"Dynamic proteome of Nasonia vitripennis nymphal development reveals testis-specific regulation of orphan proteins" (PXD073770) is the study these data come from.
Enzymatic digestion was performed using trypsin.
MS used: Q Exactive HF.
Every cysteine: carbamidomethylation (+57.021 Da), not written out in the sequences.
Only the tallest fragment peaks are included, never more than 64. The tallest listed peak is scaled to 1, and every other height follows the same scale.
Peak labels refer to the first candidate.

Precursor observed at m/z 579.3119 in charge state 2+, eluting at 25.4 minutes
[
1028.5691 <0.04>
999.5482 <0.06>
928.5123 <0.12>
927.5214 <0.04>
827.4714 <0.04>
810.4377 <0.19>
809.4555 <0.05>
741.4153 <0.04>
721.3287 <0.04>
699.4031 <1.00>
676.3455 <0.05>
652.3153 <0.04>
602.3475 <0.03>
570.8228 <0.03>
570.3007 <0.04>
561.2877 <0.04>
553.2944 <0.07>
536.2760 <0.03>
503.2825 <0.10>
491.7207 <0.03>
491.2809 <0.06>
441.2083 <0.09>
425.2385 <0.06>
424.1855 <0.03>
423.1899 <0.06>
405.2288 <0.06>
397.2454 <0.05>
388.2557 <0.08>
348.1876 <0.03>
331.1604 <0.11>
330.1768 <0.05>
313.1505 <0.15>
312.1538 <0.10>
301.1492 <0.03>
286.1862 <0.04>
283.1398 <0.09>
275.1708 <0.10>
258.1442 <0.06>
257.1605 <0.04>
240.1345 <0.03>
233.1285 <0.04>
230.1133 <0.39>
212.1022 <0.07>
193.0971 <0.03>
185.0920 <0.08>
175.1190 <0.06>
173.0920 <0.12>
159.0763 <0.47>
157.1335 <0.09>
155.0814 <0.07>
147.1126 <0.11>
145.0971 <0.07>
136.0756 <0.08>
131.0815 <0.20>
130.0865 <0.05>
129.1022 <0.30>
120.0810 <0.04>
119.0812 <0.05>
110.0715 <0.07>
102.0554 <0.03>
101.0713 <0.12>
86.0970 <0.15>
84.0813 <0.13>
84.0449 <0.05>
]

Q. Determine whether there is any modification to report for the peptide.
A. No.

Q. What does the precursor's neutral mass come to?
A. The value is 1156.609 Da, the product of (m/z − 1.00728) and 2.

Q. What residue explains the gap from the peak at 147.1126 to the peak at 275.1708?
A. Between the peaks lies a gap of 128.0582, matching glutamine (Q), for which the residue mass is 128.0586.

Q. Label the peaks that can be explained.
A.
imm(Q-17) 84.0449
imm(K-17) 84.0813
imm(L/I) 86.0970
imm(Q) 101.0713
y1-18 129.1022
y1-17 130.0865
a2 131.0815
int(AT-28) 145.0971
y1 147.1126
int(AT-18) 155.0814
b2 159.0763
int(AT) 173.0920
b3-18 212.1022
b3 230.1133
y2-18 257.1605
y2-17 258.1442
y2 275.1708
int(ATQ-18) 283.1398
int(ATQ) 301.1492
int(PVD) 312.1538
b4-18 313.1505
b4 331.1604
y3 388.2557
y7-18^2 405.2288
int(PVDI) 425.2385
b5-18 441.2083
y4 503.2825
int(PVDIQ) 553.2944
precursor-18^2 570.3007
y5 602.3475
y6 699.4031
y7-18 809.4555
y7-17 810.4377
y8 928.5123
y9 999.5482

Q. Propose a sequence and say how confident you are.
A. SAATQPVDIQK (secure, 99%)